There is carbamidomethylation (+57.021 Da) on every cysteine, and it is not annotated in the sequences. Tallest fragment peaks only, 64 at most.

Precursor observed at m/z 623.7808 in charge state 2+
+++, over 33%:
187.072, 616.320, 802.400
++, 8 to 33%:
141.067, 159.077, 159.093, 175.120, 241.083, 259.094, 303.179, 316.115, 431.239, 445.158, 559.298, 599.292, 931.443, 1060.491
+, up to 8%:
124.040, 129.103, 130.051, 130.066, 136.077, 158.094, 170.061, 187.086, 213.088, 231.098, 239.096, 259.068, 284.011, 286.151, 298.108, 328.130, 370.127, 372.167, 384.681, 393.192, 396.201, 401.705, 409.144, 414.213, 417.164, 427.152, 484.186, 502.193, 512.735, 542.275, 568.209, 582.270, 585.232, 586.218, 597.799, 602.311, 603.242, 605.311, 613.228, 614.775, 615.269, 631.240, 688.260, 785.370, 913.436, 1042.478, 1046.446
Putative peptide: GEEEWGQQQR
Confidence: very strong
Mods: none
Chemical formula: C51H75N17O20
Monoisotopic mass: 1245.5374 Da
Mass error: +7.7 ppm
Bonds covered: 8 of 9
Protein: Protein HEXIM1 (HEXIM1, O94992)
Location: 137-146
Protein's organism: Homo sapiens
Assigned peaks: 175.120 = y1 | 303.179 = y2 | 431.239 = y3 | 559.298 = y4 | 616.320 = y5 | 802.400 = y6 | 401.705 = y6^2 | 931.443 = y7 | 1060.491 = y8 | 187.072 = b2 | 316.115 = b3 | 445.158 = b4 | 631.240 = b5 | 688.260 = b6 | 158.094 = y1-NH3 | 286.151 = y2-NH3 | 414.213 = y3-NH3 | 542.275 = y4-NH3 | 599.292 = y5-NH3 | 785.370 = y6-NH3 | 393.192 = y6-NH3^2 | 913.436 = y7-H2O | 1042.478 = y8-H2O | 298.108 = b3-H2O | 427.152 = b4-H2O | 613.228 = b5-H2O | 159.077 = a2 | 417.164 = a4 | 603.242 = a5 | 614.775 = p-H2O^2 | 615.269 = p-NH3^2 | 231.098 = internal-EE-CO | 241.083 = internal-EE-H2O | 259.094 = internal-EE | 372.167 = internal-WGQ | 502.193 = internal-EEWG | 159.093 = immonium W

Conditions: Taxon: Homo sapiens. Frag. method: HCD.